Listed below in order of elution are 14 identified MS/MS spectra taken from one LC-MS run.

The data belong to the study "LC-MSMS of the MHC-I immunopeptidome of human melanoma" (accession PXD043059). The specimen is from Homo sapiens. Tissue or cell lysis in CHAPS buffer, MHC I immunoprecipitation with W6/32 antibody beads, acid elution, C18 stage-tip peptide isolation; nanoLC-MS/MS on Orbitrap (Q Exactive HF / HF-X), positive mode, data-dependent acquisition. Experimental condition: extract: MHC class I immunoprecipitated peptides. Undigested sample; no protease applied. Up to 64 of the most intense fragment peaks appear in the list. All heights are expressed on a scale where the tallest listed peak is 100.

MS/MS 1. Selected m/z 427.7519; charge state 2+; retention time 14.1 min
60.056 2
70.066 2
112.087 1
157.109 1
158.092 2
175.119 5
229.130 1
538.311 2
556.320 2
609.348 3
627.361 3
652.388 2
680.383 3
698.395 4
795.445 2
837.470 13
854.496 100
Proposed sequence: RAAPAAAAR
Confidence in the match: 0.99
Alternative assignments: none
Source protein: EP300-interacting inhibitor of differentiation 2 (EID2, Q8N6I1); Species: Homo sapiens; Order not fixed by the main ion series: P4-A6
Matched peaks: [(175.119, "y1"), (556.320, "y6"), (627.361, "y7"), (698.395, "y8"), (538.311, "b6"), (609.348, "b7"), (680.383, "b8"), (157.109, "y1-H2O"), (158.092, "y1-NH3"), (229.130, "y2-NH3"), (652.388, "a8"), (854.496, "precursor"), (70.066, "imm(P)"), (112.087, "imm(R-NH3)")]

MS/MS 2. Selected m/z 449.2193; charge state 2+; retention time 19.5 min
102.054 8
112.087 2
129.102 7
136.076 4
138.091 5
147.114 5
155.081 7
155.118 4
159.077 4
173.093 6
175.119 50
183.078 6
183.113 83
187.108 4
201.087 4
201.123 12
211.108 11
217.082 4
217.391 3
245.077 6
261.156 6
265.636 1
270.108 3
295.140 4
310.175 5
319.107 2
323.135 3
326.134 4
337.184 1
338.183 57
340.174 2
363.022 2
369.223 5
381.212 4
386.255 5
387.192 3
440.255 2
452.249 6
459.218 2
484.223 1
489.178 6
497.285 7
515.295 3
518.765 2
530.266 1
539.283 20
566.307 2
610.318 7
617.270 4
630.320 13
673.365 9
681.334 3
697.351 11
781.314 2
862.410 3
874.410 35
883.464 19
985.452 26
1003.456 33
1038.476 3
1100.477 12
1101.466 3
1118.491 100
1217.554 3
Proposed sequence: EASASAAYK
Confidence in the match: 0.90
Alternative assignments: none
Source protein: Msx2-interacting protein (SPEN, Q96T58); Species: Homo sapiens; Order not fixed by the main ion series: E1-A2
Matched peaks: [(147.114, "y1"), (310.175, "y2"), (381.212, "y3"), (452.249, "y4"), (539.283, "y5"), (610.318, "y6"), (697.351, "y7"), (201.087, "b2"), (129.102, "y1-H2O"), (340.174, "y7-H2O^2"), (183.078, "b2-H2O"), (270.108, "b3-H2O"), (102.054, "a1"), (173.093, "a2"), (136.076, "imm(Y)")]

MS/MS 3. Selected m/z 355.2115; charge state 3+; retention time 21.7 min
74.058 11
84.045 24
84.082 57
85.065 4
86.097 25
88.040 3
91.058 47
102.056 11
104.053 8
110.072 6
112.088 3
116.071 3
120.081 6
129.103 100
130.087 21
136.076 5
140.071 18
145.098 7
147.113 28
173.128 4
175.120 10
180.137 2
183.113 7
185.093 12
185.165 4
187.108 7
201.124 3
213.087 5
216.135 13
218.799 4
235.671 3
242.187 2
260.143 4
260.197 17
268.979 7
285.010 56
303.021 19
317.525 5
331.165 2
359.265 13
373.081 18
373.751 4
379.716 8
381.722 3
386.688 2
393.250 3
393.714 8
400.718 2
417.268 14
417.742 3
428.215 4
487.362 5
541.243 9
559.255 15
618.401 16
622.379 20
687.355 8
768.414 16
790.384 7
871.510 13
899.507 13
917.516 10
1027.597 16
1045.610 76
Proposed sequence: ETSKMKVLK
Confidence in the match: 0.99
Alternative assignments: none
Order not fixed by the main ion series: E1-T2
Matched peaks: [(147.113, "y1"), (260.197, "y2"), (359.265, "y3"), (180.137, "y3^2"), (487.362, "y4"), (618.401, "y5"), (373.751, "y6^2"), (417.268, "y7^2"), (917.516, "b8"), (129.103, "y1-H2O"), (130.087, "y1-NH3"), (242.187, "y2-H2O"), (235.671, "y4-NH3^2"), (213.087, "b2-H2O"), (428.215, "b4-H2O"), (559.255, "b5-H2O"), (687.355, "b6-H2O"), (393.714, "b7-H2O^2"), (899.507, "b8-H2O"), (102.056, "a1"), (84.045, "imm(E-H2O)"), (84.082, "imm(K-NH3)"), (86.097, "imm(L/I)"), (104.053, "imm(M)")]

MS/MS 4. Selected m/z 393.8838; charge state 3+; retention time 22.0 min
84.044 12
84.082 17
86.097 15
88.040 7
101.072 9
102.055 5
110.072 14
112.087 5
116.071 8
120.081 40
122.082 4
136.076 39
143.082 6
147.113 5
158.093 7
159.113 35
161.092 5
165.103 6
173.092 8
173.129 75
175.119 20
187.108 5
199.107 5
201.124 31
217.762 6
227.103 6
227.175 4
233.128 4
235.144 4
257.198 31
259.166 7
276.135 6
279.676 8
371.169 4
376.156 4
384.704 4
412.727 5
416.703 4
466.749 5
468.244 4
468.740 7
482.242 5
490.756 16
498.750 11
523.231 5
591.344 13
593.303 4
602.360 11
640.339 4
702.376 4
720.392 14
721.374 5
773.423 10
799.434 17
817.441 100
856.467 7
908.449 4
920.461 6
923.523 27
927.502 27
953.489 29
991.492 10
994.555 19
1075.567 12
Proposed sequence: NAAHLDVQRR
Confidence in the match: 0.90
Alternative assignments: none
Source protein: tRNA pseudouridine synthase-like 1 (PUSL1, Q8N0Z8); Species: Homo sapiens; Order not fixed by the main ion series: N1-A2, H4-D6, Q8-R9
Matched peaks: [(175.119, "y1"), (279.676, "y4^2"), (923.523, "y7"), (994.555, "y8"), (721.374, "b7"), (416.703, "b8-NH3^2"), (158.093, "a2"), (84.044, "imm(Q-NH3)"), (86.097, "imm(L/I)"), (88.040, "imm(D)"), (101.072, "imm(Q)"), (110.072, "imm(H)"), (112.087, "imm(R-NH3)")]

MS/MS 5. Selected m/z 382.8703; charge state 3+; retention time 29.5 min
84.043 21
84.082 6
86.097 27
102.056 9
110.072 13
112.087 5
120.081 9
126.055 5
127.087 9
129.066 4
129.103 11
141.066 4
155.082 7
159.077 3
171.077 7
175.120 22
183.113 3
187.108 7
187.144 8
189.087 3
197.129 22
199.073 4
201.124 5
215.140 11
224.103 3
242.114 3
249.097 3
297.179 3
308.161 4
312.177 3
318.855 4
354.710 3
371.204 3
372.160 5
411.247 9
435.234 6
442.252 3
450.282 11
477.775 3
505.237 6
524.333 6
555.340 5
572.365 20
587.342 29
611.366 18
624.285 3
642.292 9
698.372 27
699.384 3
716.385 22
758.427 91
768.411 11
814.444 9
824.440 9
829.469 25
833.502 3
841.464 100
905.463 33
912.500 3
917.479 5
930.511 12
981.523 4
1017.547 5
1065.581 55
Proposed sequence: ESTLEHFKR
Confidence in the match: 0.99
Alternative assignments: none
Source protein: Coiled-coil domain-containing protein 32 (CCDC32, Q9BV29); Species: Homo sapiens; Order not fixed by the main ion series: F7-K8
Matched peaks: [(175.120, "y1"), (450.282, "y3"), (587.342, "y4"), (716.385, "y5"), (829.469, "y6"), (930.511, "y7"), (1017.547, "y8"), (698.372, "y5-H2O"), (912.500, "y7-H2O"), (199.073, "b2-H2O"), (102.056, "a1"), (189.087, "a2"), (84.082, "imm(K-NH3)"), (86.097, "imm(L/I)"), (110.072, "imm(H)"), (112.087, "imm(R-NH3)"), (120.081, "imm(F)")]

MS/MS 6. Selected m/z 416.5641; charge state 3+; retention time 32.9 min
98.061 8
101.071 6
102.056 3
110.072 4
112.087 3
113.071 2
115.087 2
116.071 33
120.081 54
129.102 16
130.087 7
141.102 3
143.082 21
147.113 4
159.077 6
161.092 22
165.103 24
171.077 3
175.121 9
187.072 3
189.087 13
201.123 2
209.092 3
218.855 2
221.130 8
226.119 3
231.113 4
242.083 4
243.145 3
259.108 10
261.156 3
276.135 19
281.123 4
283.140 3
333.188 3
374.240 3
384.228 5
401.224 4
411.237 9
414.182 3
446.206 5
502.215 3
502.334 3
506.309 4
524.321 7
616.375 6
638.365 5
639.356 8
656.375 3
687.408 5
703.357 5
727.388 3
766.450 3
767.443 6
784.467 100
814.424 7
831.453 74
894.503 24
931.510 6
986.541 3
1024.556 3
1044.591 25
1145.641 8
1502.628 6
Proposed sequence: STFQPANKLNK
Confidence in the match: 0.99
Alternative assignments: none
Source protein: Ankyrin repeat and KH domain-containing protein 1 (ANKHD1, Q8IWZ3); Species: Homo sapiens; Order not fixed by the main ion series: S1-T2, F3-Q4
Matched peaks: [(147.113, "y1"), (261.156, "y2"), (374.240, "y3"), (502.334, "y4"), (616.375, "y5"), (687.408, "y6"), (784.467, "y7"), (189.087, "b2"), (129.102, "y1-H2O"), (130.087, "y1-NH3"), (243.145, "y2-H2O"), (767.443, "y7-NH3"), (384.228, "y7-NH3^2"), (171.077, "b2-H2O"), (446.206, "b4-H2O"), (161.092, "a2"), (283.140, "int PAN"), (411.237, "int PANK"), (524.321, "int PANKL"), (638.365, "int PANKLN"), (101.071, "imm(Q)"), (120.081, "imm(F)")]

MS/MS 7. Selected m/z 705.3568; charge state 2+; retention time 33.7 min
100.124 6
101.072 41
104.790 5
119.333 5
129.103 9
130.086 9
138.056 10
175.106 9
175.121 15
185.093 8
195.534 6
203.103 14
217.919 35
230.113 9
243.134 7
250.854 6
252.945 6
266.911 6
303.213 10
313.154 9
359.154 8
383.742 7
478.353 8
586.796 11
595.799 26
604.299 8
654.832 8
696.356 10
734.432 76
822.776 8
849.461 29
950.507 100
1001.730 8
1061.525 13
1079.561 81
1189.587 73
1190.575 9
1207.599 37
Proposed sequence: TTQETDGFQVKR
Confidence in the match: 0.99
Alternative assignments: none
Order not fixed by the main ion series: G7-V10
Matched peaks: [(175.121, "y1"), (303.213, "y2"), (734.432, "y6"), (849.461, "y7"), (950.507, "y8"), (1079.561, "y9"), (1207.599, "y10"), (604.299, "y10^2"), (654.832, "y11^2"), (203.103, "b2"), (1061.525, "y9-H2O"), (1189.587, "y10-H2O"), (1190.575, "y10-NH3"), (595.799, "y10-NH3^2"), (185.093, "b2-H2O"), (313.154, "b3-H2O"), (175.106, "a2"), (696.356, "precursor-H2O^2"), (230.113, "int TQ"), (101.072, "imm(Q)")]

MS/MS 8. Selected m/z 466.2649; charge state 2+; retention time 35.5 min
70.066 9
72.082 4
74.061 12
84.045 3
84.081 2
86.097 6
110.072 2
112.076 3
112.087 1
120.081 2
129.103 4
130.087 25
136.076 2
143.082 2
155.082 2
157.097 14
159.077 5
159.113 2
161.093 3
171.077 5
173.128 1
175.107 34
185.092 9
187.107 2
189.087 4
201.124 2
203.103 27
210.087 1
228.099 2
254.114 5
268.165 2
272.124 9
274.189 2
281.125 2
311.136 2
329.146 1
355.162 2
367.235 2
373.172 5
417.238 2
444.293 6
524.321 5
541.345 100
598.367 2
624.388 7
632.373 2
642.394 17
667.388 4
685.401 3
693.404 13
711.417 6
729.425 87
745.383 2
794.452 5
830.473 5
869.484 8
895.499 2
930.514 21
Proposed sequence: TTSTPGIVR
Confidence in the match: 0.99
Alternative assignments: none
Source protein: INO80 complex subunit C (INO80C, Q6PI98); Species: Homo sapiens; Order not fixed by the main ion series: G6-I7, V8-R9
Matched peaks: [(274.189, "y2"), (444.293, "y4"), (541.345, "y5"), (642.394, "y6"), (729.425, "y7"), (830.473, "y8"), (203.103, "b2"), (524.321, "y5-NH3"), (624.388, "y6-H2O"), (711.417, "y7-H2O"), (185.092, "b2-H2O"), (272.124, "b3-H2O"), (373.172, "b4-H2O"), (74.061, "a1"), (175.107, "a2"), (155.082, "int PG"), (161.093, "int TS-CO"), (171.077, "int TS-H2O"), (189.087, "int TS"), (268.165, "int PGI"), (367.235, "int PGIV"), (70.066, "imm(P)"), (72.082, "imm(V)"), (86.097, "imm(L/I)"), (112.087, "imm(R-NH3)")]

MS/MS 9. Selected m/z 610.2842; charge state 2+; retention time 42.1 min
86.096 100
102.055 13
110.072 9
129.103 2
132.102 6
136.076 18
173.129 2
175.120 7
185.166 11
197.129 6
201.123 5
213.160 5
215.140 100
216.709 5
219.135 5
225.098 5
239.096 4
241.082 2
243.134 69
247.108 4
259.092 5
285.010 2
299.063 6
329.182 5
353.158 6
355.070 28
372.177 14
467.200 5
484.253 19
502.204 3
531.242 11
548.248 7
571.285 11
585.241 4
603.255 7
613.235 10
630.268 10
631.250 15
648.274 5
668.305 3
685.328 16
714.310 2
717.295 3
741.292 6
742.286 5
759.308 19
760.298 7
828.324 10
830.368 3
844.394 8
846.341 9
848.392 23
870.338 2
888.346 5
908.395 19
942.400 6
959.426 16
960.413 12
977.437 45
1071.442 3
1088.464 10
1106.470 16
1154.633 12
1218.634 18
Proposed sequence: LEEYNSHQSL
Confidence in the match: 0.99
Alternative assignments: none
Source protein: Tyrosinase (TYR, P14679); Species: Homo sapiens; Order not fixed by the main ion series: H7-Q8
Matched peaks: [(132.102, "y1"), (219.135, "y2"), (484.253, "y4"), (571.285, "y5"), (685.328, "y6"), (848.392, "y7"), (977.437, "y8"), (1106.470, "y9"), (243.134, "b2"), (372.177, "b3"), (1088.464, "b9"), (201.123, "y2-H2O"), (329.182, "y3-H2O"), (668.305, "y6-NH3"), (959.426, "y8-H2O"), (960.413, "y8-NH3"), (1071.442, "b9-NH3"), (215.140, "a2"), (225.098, "int SH"), (241.082, "int EE-H2O"), (259.092, "int EE"), (353.158, "int SHQ"), (467.200, "int NSHQ"), (502.204, "int YNSH"), (86.096, "imm(L/I)"), (102.055, "imm(E)"), (110.072, "imm(H)"), (136.076, "imm(Y)")]

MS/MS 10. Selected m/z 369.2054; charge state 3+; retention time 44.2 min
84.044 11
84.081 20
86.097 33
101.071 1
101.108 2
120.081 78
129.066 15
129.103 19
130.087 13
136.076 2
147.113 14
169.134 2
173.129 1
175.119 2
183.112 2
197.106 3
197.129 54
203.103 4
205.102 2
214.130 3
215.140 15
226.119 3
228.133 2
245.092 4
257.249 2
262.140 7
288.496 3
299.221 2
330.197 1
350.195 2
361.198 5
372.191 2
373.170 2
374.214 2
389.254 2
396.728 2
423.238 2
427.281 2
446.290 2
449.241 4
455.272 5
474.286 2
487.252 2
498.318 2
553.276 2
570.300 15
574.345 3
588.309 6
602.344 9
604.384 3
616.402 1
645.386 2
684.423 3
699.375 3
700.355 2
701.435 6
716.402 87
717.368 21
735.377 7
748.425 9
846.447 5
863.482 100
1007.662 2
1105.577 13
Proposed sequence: EIFGRIQDK
Confidence in the match: 0.99
Alternative assignments: none
Source protein: Spectrin beta chain, non-erythrocytic 1 (SPTBN1, Q01082); Species: Homo sapiens; Order not fixed by the main ion series: E1-I2, F3-G4, R5-I6
Matched peaks: [(147.113, "y1"), (262.140, "y2"), (330.197, "y5^2"), (863.482, "y7"), (288.496, "y7^3"), (716.402, "b6"), (129.103, "y1-H2O"), (130.087, "y1-NH3"), (373.170, "y3-NH3"), (846.447, "y7-NH3"), (423.238, "y7-H2O^2"), (372.191, "b3-H2O"), (699.375, "b6-NH3"), (350.195, "b6-NH3^2"), (215.140, "a2"), (214.130, "int GR"), (361.198, "int FGR"), (455.272, "int GRIQ"), (474.286, "int IFGR"), (84.044, "imm(E-H2O)"), (84.081, "imm(K-NH3)"), (86.097, "imm(L/I)"), (101.071, "imm(Q)"), (101.108, "imm(K)"), (120.081, "imm(F)")]

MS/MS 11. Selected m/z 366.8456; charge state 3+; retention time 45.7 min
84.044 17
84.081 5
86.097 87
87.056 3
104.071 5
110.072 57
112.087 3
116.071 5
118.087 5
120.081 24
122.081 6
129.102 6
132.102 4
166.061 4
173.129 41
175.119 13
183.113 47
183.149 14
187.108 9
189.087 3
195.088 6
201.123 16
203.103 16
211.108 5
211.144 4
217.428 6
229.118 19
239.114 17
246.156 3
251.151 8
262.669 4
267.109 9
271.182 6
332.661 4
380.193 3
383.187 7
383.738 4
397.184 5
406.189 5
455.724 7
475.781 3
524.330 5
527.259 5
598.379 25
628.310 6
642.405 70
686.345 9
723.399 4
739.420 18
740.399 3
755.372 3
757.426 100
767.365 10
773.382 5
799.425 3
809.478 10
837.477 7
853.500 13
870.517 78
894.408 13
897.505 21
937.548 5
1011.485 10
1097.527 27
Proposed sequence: STHEFLHEV
Confidence in the match: 0.98
Alternative assignments: none
Source protein: Vacuolar protein sorting-associated protein 16 homolog (VPS16, Q9H269); Species: Homo sapiens; Order not fixed by the main ion series: E4-E8
Matched peaks: [(118.087, "y1"), (773.382, "y6"), (455.724, "y7^2"), (1011.485, "y8"), (189.087, "b2"), (229.118, "y2-H2O"), (755.372, "y6-H2O"), (380.193, "int LHE"), (527.259, "int HEFL"), (84.044, "imm(E-H2O)"), (86.097, "imm(L/I)"), (110.072, "imm(H)"), (120.081, "imm(F)")]

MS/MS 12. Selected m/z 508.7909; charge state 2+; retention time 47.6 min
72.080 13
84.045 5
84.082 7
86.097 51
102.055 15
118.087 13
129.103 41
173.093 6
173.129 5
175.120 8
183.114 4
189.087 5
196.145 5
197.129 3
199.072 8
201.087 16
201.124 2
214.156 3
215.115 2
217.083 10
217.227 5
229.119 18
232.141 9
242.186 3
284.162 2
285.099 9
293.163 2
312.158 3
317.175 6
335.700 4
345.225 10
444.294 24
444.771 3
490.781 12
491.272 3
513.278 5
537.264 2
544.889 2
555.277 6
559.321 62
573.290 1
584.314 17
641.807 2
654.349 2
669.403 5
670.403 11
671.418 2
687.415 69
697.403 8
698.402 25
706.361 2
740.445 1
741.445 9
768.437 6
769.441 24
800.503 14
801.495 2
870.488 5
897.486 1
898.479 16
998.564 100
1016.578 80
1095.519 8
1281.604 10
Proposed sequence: ESIKDVIGR
Confidence in the match: 0.99
Alternative assignments: none
Source protein: F-actin-uncapping protein LRRC16A (CARMIL1, Q5VZK9); Species: Homo sapiens; Order not fixed by the main ion series: E1-S2
Matched peaks: [(175.120, "y1"), (232.141, "y2"), (345.225, "y3"), (444.294, "y4"), (559.321, "y5"), (687.415, "y6"), (800.503, "y7"), (217.083, "b2"), (573.290, "b5"), (215.115, "y2-NH3"), (669.403, "y6-H2O"), (335.700, "y6-NH3^2"), (199.072, "b2-H2O"), (312.158, "b3-H2O"), (555.277, "b5-H2O"), (654.349, "b6-H2O"), (102.055, "a1"), (189.087, "a2"), (1016.578, "precursor"), (72.080, "imm(V)"), (84.045, "imm(E-H2O)"), (84.082, "imm(K-NH3)"), (86.097, "imm(L/I)")]

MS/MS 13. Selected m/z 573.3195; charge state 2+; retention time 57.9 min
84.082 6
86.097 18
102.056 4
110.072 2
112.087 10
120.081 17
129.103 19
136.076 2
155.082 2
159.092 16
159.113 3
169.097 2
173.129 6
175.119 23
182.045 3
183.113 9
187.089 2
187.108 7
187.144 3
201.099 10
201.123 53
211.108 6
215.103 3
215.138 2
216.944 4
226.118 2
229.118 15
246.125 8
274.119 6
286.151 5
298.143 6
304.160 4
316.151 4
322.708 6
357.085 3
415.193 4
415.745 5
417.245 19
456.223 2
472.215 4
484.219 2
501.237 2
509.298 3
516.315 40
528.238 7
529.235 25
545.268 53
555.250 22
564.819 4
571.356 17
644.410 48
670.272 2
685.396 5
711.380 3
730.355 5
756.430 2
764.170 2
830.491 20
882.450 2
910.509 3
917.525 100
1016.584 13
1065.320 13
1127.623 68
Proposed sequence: EVSWKVLER
Confidence in the match: 0.99
Alternative assignments: none
Source protein: Phosphorylase b kinase regulatory subunit beta (PHKB, Q93100); Species: Homo sapiens; Order not fixed by the main ion series: none
Matched peaks: [(175.119, "y1"), (304.160, "y2"), (417.245, "y3"), (516.315, "y4"), (644.410, "y5"), (322.708, "y5^2"), (830.491, "y6"), (415.745, "y6^2"), (917.525, "y7"), (1016.584, "y8"), (229.118, "b2"), (316.151, "b3"), (286.151, "y2-H2O"), (211.108, "b2-H2O"), (298.143, "b3-H2O"), (484.219, "b4-H2O"), (711.380, "b6-H2O"), (102.056, "a1"), (201.123, "a2"), (159.113, "int VS-CO"), (169.097, "int VS-H2O"), (187.108, "int VS"), (246.125, "int SW-CO"), (274.119, "int SW"), (84.082, "imm(K-NH3)"), (86.097, "imm(L/I)"), (112.087, "imm(R-NH3)"), (159.092, "imm(W)")]

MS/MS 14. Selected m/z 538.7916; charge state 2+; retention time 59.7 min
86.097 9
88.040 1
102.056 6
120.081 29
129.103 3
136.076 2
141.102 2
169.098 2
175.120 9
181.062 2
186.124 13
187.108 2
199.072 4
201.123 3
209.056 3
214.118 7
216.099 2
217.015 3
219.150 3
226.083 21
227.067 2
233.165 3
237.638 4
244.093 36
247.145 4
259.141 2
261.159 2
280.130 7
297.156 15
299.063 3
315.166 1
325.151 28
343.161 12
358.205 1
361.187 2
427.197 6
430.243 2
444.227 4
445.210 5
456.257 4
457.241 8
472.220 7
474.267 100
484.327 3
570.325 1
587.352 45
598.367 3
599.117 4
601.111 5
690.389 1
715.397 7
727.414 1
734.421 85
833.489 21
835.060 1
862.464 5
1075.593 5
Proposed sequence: ENVFLPTTR
Confidence in the match: 0.99
Alternative assignments: none
Source protein: NHS-like protein 1 (NHSL1, Q5SYE7); Species: Homo sapiens; Order not fixed by the main ion series: E1-N2, P6-T8
Matched peaks: [(175.120, "y1"), (474.267, "y4"), (237.638, "y4^2"), (587.352, "y5"), (734.421, "y6"), (833.489, "y7"), (244.093, "b2"), (343.161, "b3"), (259.141, "y2-NH3"), (456.257, "y4-H2O"), (457.241, "y4-NH3"), (570.325, "y5-NH3"), (226.083, "b2-H2O"), (227.067, "b2-NH3"), (325.151, "b3-H2O"), (472.220, "b4-H2O"), (102.056, "a1"), (216.099, "a2"), (315.166, "a3"), (186.124, "int NV-CO"), (214.118, "int NV"), (219.150, "int VF-CO"), (233.165, "int FL-CO"), (247.145, "int VF"), (261.159, "int FL"), (361.187, "int NVF"), (86.097, "imm(L/I)"), (120.081, "imm(F)")]